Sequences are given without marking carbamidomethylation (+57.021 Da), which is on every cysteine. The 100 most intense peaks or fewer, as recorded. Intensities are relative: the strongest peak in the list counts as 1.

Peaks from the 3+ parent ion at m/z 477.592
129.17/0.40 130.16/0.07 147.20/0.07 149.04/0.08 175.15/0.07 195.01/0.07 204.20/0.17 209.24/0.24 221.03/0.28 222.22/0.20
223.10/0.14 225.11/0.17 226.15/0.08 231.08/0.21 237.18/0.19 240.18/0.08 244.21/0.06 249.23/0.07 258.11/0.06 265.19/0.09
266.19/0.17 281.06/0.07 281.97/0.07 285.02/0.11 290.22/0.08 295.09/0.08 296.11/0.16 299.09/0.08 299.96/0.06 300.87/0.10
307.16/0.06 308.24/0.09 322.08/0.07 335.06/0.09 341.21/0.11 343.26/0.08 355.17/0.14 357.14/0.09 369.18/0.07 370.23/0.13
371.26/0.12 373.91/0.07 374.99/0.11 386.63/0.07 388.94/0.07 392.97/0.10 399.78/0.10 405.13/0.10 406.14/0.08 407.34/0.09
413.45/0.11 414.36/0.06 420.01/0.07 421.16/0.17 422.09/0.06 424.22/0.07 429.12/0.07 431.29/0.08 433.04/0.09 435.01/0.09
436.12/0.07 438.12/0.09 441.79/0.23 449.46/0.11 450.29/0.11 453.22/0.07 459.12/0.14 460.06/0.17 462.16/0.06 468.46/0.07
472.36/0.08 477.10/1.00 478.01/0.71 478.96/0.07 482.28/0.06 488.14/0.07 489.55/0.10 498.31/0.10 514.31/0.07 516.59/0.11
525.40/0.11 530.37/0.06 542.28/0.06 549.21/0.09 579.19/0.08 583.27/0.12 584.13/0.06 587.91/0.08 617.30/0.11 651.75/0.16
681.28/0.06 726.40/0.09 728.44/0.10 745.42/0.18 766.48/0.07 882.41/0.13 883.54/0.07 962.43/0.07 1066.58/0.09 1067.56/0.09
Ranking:
1. KHVALHQEFHGK (firm, 99%)
PTMs: none | Elemental formula: C65H99N21O16 | Theoretical neutral mass: 1429.7579 Da | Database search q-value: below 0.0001 | Measured neutral mass: 1429.754 Da | Order not shown by the fragments: none
Peaks accounted for: 129.17: y1-H2O+, 147.20: y1+, 204.20: y2+, 266.19: b2+, 341.21: y3+, 441.79: y7++, 472.36: b8++, 498.31: y8++, 583.27: y10++, 617.30: y5+, 651.75: y11++, 745.42: y6+, 882.41: y7+, 883.54: y7+ iso1, 1066.58: y9+

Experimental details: In terms of species, the sample is from Homo sapiens. Cells lysed in T-PER with sonication, FASP trypsin digestion, high-pH reversed-phase tip fractionation into six fractions; nanoLC C18 80-min gradient on Orbitrap Fusion Lumos, DDA with HCD and ion-trap MS2. Recorded for this sample: run type: fraction series; strain: HCCLM3; material: cultured cells; health: hepatocellular carcinoma; medium: DMEM with 10% fetal bovine serum; extract: whole-cell lysate tryptic peptides, high-pH reversed-phase fractionated; fraction: 4. Digest: trypsin. Fragmentation was carried out by HCD. Fragment m/z values are accurate only to about 0.5.